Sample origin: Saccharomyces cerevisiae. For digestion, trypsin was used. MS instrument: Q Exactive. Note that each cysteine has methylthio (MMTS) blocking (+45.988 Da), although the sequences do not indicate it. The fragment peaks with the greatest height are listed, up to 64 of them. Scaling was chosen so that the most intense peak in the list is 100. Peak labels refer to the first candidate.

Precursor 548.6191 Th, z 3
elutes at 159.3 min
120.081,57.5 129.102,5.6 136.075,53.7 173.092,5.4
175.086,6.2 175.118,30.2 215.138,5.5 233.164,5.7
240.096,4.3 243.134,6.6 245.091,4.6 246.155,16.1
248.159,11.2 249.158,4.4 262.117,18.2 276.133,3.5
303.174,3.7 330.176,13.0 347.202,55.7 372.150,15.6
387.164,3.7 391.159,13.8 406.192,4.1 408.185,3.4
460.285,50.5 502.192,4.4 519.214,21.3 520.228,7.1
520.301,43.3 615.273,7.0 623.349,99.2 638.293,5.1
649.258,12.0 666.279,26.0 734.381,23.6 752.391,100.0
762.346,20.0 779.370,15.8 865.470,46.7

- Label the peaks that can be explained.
    175.118 y1 +R
  246.155 y2 +A
  347.202 y3 +T
  460.285 y4 +L
  623.349 y5 +Y
  752.391 y6 +E
  865.470 y7 +I
  262.117 b2 +FN
  391.159 b3 +E
  519.214 b4 +Q
  666.279 b5 +F
  779.370 b6 +L
  330.176 y3-NH3
  303.174 y5-H2O(2+)
  734.381 y6-H2O
  245.091 b2-NH3
  502.192 b4-NH3
  649.258 b5-NH3
  762.346 b6-NH3
  638.293 a5
  173.092 TA internal
  215.138 LT internal
  243.134 IE internal
  276.133 QF internal
  372.150 NEQ internal
  406.192 IEY internal
  120.081 imm(F)
  136.075 imm(Y)

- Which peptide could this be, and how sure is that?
  FNEQFLIEYLTAR
Match probability: 99%